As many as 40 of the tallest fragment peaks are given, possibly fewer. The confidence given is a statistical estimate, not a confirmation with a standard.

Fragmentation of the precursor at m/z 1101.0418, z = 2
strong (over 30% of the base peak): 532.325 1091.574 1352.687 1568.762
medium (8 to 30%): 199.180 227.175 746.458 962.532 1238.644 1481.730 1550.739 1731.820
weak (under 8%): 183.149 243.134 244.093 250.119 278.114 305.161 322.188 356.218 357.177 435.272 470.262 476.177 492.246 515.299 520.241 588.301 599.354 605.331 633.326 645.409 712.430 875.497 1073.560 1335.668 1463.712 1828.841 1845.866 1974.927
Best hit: ILENYSENFESETIPLFR
Confidence: 0.99
PTMs: none
Elemental formula: C100H149N23O33
Error: +0.1 ppm
Matched intensity: 95%
Backbone bonds with an ion: 15 of 17
Protein match: Nucleolar pre-ribosomal-associated protein 2 (URB2, P47108)
Location: 785-802
Taxon: Saccharomyces cerevisiae
Neutral mass: 2200.069 Da
Residues the ladder does not order: F17-R18
Peaks accounted for: 199.180 a2, 227.175 b2, 243.134 int LE, 244.093 int EN, 250.119 int NY-CO, 278.114 int NY, 305.161 y2-NH3, 322.188 y2, 356.218 b3, 357.177 int LEN, 435.272 y3, 470.262 b4, 515.299 y4-NH3, 520.241 int LENY, 532.325 y4, 605.331 a5, 633.326 b5, 645.409 y5, 746.458 y6, 875.497 y7, 962.532 y8, 1073.560 y9-H2O, 1091.574 y9, 1238.644 y10, 1335.668 y11-NH3, 1352.687 y11, 1463.712 y12-H2O, 1481.730 y12, 1550.739 y13-H2O, 1568.762 y13, 1731.820 y14, 1828.841 y15-NH3, 1845.866 y15, 1974.927 y16

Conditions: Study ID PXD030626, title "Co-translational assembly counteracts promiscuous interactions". Sample species: Saccharomyces cerevisiae. Experimental condition: material: affinity pull-down eluate. Protease for the digest: trypsin. Acquired on Orbitrap Fusion Lumos. Note that fragments of known charge are reported as if singly charged.